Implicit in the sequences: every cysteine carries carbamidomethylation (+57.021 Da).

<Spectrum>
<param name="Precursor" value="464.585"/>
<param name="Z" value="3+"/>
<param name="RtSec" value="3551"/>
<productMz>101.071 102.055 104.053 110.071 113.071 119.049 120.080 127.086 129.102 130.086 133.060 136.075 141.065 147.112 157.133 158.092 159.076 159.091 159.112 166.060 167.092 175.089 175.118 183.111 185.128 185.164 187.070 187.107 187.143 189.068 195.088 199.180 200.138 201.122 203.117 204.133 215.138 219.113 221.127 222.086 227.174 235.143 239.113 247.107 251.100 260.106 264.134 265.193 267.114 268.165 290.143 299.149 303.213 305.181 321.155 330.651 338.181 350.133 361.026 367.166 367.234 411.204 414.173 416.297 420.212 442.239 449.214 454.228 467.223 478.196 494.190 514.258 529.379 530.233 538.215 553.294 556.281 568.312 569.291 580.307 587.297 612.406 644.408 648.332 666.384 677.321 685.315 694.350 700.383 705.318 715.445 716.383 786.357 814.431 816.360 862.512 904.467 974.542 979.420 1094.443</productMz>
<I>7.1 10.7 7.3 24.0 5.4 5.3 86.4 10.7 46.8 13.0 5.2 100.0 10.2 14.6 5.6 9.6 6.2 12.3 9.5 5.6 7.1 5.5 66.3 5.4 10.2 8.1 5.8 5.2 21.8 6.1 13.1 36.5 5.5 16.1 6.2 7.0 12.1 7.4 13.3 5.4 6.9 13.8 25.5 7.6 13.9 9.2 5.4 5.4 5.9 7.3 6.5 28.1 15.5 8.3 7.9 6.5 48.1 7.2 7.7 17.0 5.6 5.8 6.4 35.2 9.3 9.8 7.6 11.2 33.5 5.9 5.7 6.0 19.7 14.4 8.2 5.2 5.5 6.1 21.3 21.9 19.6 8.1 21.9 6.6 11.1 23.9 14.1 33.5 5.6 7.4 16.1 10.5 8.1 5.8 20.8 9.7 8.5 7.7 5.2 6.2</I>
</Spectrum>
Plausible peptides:
  [Gln->pyro-Glu]-QTYTSIADILKR (0.90)
PTMs: cyclisation to pyroglutamate on the N-terminus
Monoisotopic mass: 1390.7456 Da
Source protein: Probable serine/threonine-protein kinase DDB_G0267514,Probable serine/threonine-protein kinase drkC (MEDL_5757, A0A8S3Q528)
Residues: 2162-2173
Protein's organism: Mytilus edulis
Observed mass: 1390.733 Da
Order taken from the database: Q1-I6
Peak identities: 175.118 -> y1, 303.213 -> y2, 416.297 -> y3, 529.379 -> y4, 265.193 -> y4 2+, 644.408 -> y5, 715.445 -> y6, 158.092 -> y1-NH3, 200.138 -> y3-NH3 2+, 101.071 -> immonium Q, 136.075 -> immonium Y

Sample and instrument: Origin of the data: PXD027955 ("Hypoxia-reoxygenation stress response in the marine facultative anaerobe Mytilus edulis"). Sample species: Mytilus edulis. Sample conditions: material: digestive gland mitochondria; extract: phosphoprotein enrichment; treatment: hypoxia-reoxygenation (10 min anoxia, 15 min reoxygenation). Protease for the digest: trypsin. Spectrometer: Q Exactive.